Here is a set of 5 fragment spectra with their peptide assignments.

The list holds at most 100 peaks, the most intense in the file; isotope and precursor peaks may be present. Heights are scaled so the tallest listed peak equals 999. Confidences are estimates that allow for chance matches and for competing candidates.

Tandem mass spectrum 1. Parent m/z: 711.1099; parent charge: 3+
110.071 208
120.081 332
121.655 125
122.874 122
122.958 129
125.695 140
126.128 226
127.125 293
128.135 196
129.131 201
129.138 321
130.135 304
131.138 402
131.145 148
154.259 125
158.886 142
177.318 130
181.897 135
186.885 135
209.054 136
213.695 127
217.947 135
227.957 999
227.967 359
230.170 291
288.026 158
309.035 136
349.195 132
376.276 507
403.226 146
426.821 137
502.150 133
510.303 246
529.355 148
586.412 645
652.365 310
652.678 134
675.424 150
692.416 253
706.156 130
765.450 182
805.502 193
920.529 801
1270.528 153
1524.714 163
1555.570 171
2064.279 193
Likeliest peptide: (tmt)-VSLYLDVATVAALPLK(tmt), fairly confident
Share of listed intensity explained: 45%
Cleavages seen: 6 of 15
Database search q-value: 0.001
Annotation:
376.276  y1
586.412  y3
529.355  b3
692.416  b4
805.502  b5
920.529  b6
230.170  cleaved tag
126.128  reporter
127.125  reporter
128.135  reporter
129.131  reporter
129.138  reporter
130.135  reporter
131.138  reporter
131.145  reporter

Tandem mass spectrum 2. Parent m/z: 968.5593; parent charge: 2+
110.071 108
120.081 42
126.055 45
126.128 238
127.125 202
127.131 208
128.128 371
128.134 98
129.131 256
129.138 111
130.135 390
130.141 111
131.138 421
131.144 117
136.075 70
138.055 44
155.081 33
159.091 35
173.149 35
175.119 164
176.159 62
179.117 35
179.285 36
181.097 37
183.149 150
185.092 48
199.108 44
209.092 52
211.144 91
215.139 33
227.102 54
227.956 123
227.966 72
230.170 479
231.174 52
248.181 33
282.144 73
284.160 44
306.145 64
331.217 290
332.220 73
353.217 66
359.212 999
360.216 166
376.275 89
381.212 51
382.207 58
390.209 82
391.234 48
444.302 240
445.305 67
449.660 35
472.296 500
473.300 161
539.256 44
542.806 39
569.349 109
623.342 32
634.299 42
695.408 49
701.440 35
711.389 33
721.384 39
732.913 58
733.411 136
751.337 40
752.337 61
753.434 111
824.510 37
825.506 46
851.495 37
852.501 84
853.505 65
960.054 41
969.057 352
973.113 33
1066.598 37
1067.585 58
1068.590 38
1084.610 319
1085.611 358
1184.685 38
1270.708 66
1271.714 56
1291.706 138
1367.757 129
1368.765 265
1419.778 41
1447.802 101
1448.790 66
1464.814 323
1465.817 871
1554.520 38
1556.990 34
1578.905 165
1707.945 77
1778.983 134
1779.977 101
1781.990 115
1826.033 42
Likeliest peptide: (tmt)-ELPPSVPGINSLLGTGR, confident
Share of listed intensity explained: 65%
Cleavages seen: 8 of 16
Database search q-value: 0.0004
Annotation:
175.119  y1
390.209  y4
1084.610  y11
542.806  y11^2
1270.708  y13
1367.757  y14
1464.814  y15
732.913  y15^2
359.212  b1
472.296  b2
569.349  b3
753.434  b5
852.501  b6
1066.598  y11-18
1067.585  y11-17
331.217  a1
444.302  a2
824.510  a6
155.081  PG internal
183.149  LP-28 internal
185.092  PS internal
211.144  LP internal
282.144  PPS internal
284.160  PSV internal
381.212  PPSV internal
382.207  PGIN internal
230.170  cleaved tag
126.128  reporter
127.125  reporter
127.131  reporter
128.128  reporter
128.134  reporter
129.131  reporter
129.138  reporter
130.135  reporter
130.141  reporter
131.138  reporter
131.144  reporter
231.174  cleaved tag 13C
332.220  a1 13C
360.216  b1 13C
445.305  a2 13C
473.300  b2 13C
853.505  b6 13C
1068.590  y11-17 13C
1085.611  y11 13C
1271.714  y13 13C

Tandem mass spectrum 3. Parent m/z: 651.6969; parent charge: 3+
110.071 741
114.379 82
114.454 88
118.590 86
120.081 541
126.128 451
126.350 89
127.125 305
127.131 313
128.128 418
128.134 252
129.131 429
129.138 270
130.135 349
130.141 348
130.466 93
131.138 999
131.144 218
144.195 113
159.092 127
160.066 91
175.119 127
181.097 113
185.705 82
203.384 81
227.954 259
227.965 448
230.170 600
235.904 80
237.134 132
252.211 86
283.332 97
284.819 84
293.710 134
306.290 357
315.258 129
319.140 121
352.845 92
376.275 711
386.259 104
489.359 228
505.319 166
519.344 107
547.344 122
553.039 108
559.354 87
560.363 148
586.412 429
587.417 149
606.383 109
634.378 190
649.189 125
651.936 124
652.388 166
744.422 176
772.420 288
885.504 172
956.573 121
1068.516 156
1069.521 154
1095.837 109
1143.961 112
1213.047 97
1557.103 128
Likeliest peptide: (tmt)-LGFSFGDDPTTPLK(tmt), fairly confident
Share of listed intensity explained: 58%
Cleavages seen: 6 of 13
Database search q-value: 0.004
Annotation:
376.275  y1
489.359  y2
586.412  y3
293.710  y3^2
547.344  b3
634.378  b4
1068.516  b8
315.258  a1
519.344  a3
606.383  a4
120.081  imm. F
230.170  cleaved tag
126.128  reporter
127.125  reporter
127.131  reporter
128.128  reporter
128.134  reporter
129.131  reporter
129.138  reporter
130.135  reporter
130.141  reporter
131.138  reporter
131.144  reporter
587.417  y3 13C
1069.521  b8 13C

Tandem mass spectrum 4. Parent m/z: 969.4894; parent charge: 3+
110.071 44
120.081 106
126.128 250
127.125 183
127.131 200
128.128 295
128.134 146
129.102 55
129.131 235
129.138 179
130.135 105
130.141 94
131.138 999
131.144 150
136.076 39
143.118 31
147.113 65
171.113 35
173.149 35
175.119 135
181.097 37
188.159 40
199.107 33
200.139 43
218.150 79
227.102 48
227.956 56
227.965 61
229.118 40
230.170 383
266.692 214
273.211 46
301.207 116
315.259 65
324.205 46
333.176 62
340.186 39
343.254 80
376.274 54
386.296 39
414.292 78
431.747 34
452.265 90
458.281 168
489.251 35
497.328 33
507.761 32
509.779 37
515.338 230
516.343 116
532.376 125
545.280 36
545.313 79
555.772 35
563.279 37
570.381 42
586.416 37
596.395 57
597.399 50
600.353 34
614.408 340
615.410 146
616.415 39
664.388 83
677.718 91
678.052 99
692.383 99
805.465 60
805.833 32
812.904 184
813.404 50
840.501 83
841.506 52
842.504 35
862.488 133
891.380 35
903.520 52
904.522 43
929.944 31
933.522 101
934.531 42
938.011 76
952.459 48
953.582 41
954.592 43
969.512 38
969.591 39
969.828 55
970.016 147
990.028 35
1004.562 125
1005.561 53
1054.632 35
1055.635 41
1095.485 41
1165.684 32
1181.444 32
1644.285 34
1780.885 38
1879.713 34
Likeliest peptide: (tmt)-LDSFLGAAPTVDQDNDDQQDK(tmt)R, confident
Share of listed intensity explained: 56%
Cleavages seen: 13 of 21
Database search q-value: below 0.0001
Annotation:
175.119  y1
532.376  y2
266.692  y2^2
324.205  y3^2
903.520  y5
452.265  y5^2
509.779  y6^2
343.254  b1
458.281  b2
545.313  b3
692.383  b4
805.465  b5
862.488  b6
933.522  b7
1004.562  b8
315.259  a1
664.388  a4
120.081  imm. F
230.170  cleaved tag
126.128  reporter
127.125  reporter
127.131  reporter
128.128  reporter
128.134  reporter
129.131  reporter
129.138  reporter
130.135  reporter
130.141  reporter
131.138  reporter
131.144  reporter
904.522  y5 13C
934.531  b7 13C
1005.561  b8 13C

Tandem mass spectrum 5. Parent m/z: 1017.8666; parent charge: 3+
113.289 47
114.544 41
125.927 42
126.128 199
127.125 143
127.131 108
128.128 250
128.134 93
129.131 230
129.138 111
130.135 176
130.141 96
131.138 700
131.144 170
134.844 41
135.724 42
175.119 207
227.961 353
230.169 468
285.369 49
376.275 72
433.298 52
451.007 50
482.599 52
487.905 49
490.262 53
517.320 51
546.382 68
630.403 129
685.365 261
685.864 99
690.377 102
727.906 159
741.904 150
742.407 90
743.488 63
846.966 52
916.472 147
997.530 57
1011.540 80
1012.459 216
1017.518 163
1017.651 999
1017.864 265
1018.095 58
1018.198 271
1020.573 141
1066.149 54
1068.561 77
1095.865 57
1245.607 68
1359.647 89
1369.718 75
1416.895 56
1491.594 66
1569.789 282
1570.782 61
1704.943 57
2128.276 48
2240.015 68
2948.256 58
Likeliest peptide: (tmt)-ASC(cam)YSVDK(tmt)LPLNSQNPEVTVTDR, fairly confident
Share of listed intensity explained: 64%
Cleavages seen: 10 of 22
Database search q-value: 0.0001
Annotation:
175.119  y1
490.262  y4
690.377  y6
916.472  y8
1245.607  y11
1359.647  y12
1569.789  y14
1020.573  y16^2
1012.459  b7
1369.718  b8
685.365  b8^2
741.904  b9^2
846.966  b11^2
1011.540  b14^2
1068.561  b15^2
1017.864  precursor^3
230.169  cleaved tag
126.128  reporter
127.125  reporter
127.131  reporter
128.128  reporter
128.134  reporter
129.131  reporter
129.138  reporter
130.135  reporter
130.141  reporter
131.138  reporter
131.144  reporter
685.864  b8^2 13C
742.407  b9^2 13C
1018.198  precursor^3 13C
1570.782  y14 13C

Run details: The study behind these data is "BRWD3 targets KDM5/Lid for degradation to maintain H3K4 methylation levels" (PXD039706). The sample was taken from Drosophila melanogaster. Sample conditions: material: embryos; time: 18-24 h after egg laying; extract: anti-HA immunoprecipitation; mixed conditions: BRWD3-HA IP and Oregon-R control IP, 3 replicates each. The proteins had been digested by trypsin. Fragment spectra were generated by HCD and measured on Orbitrap Fusion.